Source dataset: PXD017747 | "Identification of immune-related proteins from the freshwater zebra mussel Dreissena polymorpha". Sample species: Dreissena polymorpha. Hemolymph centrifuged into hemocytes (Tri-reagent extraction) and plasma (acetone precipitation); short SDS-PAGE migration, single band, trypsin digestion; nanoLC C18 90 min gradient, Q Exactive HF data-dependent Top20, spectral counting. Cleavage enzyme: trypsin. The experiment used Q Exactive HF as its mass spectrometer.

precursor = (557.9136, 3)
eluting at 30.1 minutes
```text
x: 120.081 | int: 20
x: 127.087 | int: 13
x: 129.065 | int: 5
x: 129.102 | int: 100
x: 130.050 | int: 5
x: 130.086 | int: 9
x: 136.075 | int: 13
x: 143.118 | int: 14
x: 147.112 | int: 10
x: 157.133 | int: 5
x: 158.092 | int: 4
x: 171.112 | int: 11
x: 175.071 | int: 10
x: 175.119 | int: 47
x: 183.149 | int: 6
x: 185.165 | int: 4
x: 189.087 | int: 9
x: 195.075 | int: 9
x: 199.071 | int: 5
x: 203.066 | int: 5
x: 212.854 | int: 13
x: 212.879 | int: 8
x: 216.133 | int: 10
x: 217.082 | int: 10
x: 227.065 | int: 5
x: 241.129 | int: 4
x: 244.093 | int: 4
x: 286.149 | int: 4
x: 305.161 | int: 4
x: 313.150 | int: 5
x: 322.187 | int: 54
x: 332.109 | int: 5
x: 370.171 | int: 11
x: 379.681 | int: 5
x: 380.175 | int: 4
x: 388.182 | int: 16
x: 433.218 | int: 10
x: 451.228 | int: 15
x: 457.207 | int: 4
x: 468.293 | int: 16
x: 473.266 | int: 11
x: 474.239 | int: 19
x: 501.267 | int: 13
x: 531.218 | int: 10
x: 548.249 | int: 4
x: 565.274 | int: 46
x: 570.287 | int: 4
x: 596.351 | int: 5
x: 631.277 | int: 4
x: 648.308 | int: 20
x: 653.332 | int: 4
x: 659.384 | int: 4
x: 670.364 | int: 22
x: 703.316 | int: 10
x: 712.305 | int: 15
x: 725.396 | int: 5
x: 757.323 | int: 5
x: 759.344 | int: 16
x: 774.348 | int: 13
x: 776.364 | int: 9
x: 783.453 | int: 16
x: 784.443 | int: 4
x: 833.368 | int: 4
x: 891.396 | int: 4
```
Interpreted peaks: 175.119 is y1, 322.187 is y2, 451.228 is y3, 565.274 is y4, 712.305 is y5, 203.066 is b2, 388.182 is b4, 501.267 is b5, 158.092 is y1-NH3, 305.161 is y2-NH3, 433.218 is y3-H2O, 548.249 is y4-NH3, 648.308 is y5-CH4SO, 776.364 is y6-CH4SO, 891.396 is y7-CH4SO, 313.150 is b3-H2O, 370.171 is b4-H2O, 570.287 is b6-H2O, 175.071 is a2, 332.109 is int(SED), 120.081 is F immonium
Likeliest peptide: DSKGISEDQM(ox)NEFR [0.99]
Molecular formula: C67H106N20O28S; Calculated monoisotopic mass: 1670.7206 Da; Matched intensity: 41%; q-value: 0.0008; Organism: Dreissena polymorpha; Neutral mass: 1670.719 Da; Residues whose order the peaks leave open: D1-S2, K3-G4, S6-Q9